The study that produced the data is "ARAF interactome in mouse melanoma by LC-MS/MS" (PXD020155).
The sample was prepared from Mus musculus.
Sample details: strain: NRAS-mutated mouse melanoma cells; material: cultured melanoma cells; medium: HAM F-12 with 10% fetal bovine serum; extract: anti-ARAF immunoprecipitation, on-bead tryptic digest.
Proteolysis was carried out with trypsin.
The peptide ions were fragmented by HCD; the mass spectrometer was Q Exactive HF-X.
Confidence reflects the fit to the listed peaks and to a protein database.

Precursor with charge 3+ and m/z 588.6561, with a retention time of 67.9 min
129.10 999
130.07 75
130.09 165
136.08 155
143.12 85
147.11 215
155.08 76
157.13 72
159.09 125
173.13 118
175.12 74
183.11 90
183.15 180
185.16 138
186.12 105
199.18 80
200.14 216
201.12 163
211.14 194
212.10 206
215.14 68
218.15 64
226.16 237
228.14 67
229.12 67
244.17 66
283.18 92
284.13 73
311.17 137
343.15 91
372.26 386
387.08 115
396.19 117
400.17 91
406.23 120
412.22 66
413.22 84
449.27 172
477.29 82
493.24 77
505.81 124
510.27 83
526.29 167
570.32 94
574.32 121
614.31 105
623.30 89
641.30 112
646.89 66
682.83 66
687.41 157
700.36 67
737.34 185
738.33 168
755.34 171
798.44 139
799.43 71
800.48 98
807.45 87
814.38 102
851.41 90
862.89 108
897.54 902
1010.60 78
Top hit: GPEIDIEGPEGKLKGPK
Confidence: 0.90
Other possibilities: none
PTMs: none
Chemical formula: C78H130N20O26
Monoisotopic mass: 1762.9465 Da
Precursor error: -0.0 ppm
Intensity explained: 25%
Backbone bonds with an ion: 7 of 16
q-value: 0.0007
Taxon: Mus musculus
Residues the ladder does not order: G1-P2, I4-I6, P9-G15
Peak annotations:
147.11: y1
244.17: y2
477.29: y9++
1010.60: y10
505.81: y10++
570.32: y11++
155.08: b2
284.13: b3
129.10: y1-H2O
130.09: y1-NH3
226.16: y2-H2O
283.18: y3-H2O